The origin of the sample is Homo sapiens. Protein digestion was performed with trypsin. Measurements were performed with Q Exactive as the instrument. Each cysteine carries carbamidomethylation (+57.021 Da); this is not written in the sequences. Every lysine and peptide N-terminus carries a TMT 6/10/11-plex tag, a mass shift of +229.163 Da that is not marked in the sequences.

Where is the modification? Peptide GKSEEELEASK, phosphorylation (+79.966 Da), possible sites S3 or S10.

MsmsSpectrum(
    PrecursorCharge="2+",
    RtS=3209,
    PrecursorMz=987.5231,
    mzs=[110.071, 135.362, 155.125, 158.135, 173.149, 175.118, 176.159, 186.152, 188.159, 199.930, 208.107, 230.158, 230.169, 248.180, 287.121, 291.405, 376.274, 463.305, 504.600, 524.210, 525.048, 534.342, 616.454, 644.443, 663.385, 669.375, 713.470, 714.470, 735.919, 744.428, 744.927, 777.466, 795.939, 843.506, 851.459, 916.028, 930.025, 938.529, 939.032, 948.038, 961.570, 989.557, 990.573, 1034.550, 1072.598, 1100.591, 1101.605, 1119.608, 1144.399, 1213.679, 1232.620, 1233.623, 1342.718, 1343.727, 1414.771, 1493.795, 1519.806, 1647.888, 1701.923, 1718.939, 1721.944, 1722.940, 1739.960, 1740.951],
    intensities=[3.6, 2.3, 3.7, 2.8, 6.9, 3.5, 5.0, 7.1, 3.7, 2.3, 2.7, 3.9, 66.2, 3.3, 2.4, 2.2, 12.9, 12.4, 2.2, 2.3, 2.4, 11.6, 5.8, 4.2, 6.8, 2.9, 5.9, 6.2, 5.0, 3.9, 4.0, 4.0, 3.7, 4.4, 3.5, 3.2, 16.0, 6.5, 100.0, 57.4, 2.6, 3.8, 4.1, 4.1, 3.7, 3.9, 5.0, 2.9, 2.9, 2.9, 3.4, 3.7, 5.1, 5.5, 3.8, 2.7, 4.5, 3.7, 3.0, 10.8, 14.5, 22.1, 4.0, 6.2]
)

S3 carries the modification: GKS(ph)EEELEASK. For y2 at 463.305, y3 at 534.342 and y4 at 663.385, S3 gives a match and placement on S10 gives none.

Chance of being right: 0.99
Peak identities: 376.274 is y1, 463.305 is y2, 534.342 is y3, 663.385 is y4, 1034.550 is y7, 644.443 is b2, 1232.620 is y9-H3PO4, 713.470 is b3-H3PO4, 1100.591 is b6-H3PO4, 1213.679 is b7-H3PO4, 1342.718 is b8-H3PO4, 616.454 is a2, 938.529 is prec-H3PO4²⁺, 230.169 is intact tag, 1233.623 is y9-H3PO4 13C, 1343.727 is b8-H3PO4 13C